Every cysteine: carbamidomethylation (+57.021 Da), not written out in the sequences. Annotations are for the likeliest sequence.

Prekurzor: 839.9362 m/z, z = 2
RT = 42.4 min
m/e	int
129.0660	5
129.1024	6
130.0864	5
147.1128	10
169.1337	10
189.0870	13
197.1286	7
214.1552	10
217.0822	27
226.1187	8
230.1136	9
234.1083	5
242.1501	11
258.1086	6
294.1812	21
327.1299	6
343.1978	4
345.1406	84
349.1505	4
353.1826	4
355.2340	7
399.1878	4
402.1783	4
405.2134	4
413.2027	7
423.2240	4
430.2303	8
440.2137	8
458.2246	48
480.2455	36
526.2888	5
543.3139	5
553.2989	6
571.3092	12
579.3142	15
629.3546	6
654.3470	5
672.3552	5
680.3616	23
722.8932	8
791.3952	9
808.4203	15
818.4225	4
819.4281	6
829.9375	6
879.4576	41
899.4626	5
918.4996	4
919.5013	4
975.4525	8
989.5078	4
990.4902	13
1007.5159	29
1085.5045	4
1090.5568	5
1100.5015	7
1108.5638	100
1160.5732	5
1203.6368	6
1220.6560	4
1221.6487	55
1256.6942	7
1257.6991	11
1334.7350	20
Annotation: y1-H2O (129.1024) | y1-NH3 (130.0864) | y1 (147.1128) | a2 (189.0870) | internal QL-CO (214.1552) | b2 (217.0822) | internal TQ (230.1136) | internal QL (242.1501) | internal EQ (258.1086) | y2 (294.1812) | b3-H2O (327.1299) | internal LTQ (343.1978) | b3 (345.1406) | internal QLL (355.2340) | y3-H2O (405.2134) | y3 (423.2240) | a4 (430.2303) | b4-H2O (440.2137) | b4 (458.2246) | y4 (480.2455) | a5 (543.3139) | b5-H2O (553.2989) | b5 (571.3092) | y5 (579.3142) | b6-H2O (654.3470) | b6 (672.3552) | y6 (680.3616) | y13-H2O++ (722.8932) | y7-NH3 (791.3952) | y7 (808.4203) | y8 (879.4576) | y9-H2O (989.5078) | y9-NH3 (990.4902) | y9 (1007.5159) | y10-H2O (1090.5568) | y10 (1108.5638) | y11-H2O (1203.6368) | y11 (1221.6487) | y12 (1334.7350)
Putative peptide: SEQLLTQAQTVGEFK (0.99)
Elemental formula: C73H119N19O26 | Intensity explained: 83% | Bond coverage: 13 of 14 | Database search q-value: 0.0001 | Protein's organism: Synechocystis sp. | Precursor neutral mass: 1677.858 Da | Order taken from the database: S1-E2

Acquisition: The sample originates from Synechocystis sp. PCC 6803 substr. GT-I. Conditions of this sample: strain: PCC 6803 substrain GT-I; material: cells; medium: BG-11; setting: turbidostat photobioreactor, artificial day-night light regime, 7% CO2. Proteins were proteolysed with trypsin. Spectra were recorded on Q Exactive HF using HCD fragmentation.